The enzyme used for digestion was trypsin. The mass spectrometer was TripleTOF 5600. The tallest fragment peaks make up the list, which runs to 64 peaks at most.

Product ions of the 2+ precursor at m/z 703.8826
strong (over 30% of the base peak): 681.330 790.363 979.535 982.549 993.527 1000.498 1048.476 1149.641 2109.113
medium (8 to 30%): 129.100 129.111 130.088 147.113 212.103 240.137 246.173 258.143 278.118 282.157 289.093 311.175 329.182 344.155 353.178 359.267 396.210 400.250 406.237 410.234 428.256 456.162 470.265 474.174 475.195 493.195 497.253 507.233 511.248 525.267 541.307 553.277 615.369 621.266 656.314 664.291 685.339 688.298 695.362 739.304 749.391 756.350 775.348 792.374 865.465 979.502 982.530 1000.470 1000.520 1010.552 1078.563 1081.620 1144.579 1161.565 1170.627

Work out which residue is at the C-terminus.
Residue: lysine (K).

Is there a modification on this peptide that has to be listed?
No modifications to list.

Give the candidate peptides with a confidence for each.
KEAVNYSQQLVK
Chance of being right: 98%
Runners-up: none in contention

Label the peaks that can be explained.
979.535 = y8 | 1149.641 = y10 | 240.137 = b2-18 | 344.155 = int. SQQ | 130.088 = y1-17 | 147.113 = y1 | 258.143 = b2 | 865.465 = y7 | 353.178 = b6^2 | 410.234 = b4-18 | 311.175 = b3-18 | 329.182 = b3 | 359.267 = y3 | 428.256 = b4 | 525.267 = b5-17 | 792.374 = b7 | 1144.579 = b10-17 | 775.348 = b7-17 | 695.362 = precursor-17^2

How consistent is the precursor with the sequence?
A theoretical m/z of 703.8855 puts the error at -4.2 ppm.

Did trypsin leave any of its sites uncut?
1 missed: after K1.